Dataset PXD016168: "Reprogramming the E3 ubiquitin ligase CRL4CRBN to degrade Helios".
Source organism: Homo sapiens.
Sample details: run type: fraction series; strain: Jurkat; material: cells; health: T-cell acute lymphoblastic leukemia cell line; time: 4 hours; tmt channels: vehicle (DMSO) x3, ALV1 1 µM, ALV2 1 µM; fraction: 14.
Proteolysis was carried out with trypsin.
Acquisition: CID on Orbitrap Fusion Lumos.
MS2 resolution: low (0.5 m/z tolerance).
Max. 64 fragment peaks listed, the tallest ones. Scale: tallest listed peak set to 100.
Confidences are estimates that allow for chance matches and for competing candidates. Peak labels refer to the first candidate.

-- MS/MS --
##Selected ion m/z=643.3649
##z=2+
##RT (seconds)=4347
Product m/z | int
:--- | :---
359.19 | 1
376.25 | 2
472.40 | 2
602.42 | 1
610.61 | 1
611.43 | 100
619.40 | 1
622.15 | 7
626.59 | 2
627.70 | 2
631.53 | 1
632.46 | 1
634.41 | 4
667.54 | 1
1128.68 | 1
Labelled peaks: 634.41 precursor-H2O++
Putative peptide: (tmt)-ELM(ox)GFSK(tmt) (0.90)
Modifications: a TMT 6/10/11-plex tag on the N-terminus, oxidation on M3 and a TMT 6/10/11-plex tag on K7
Chemical formula: C52[13C]8H98N10[15N]2O16S
Precursor mass error: -0.1 ppm
Explained intensity: 3%
Bond coverage: 0 of 6
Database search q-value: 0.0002
Taxon: Homo sapiens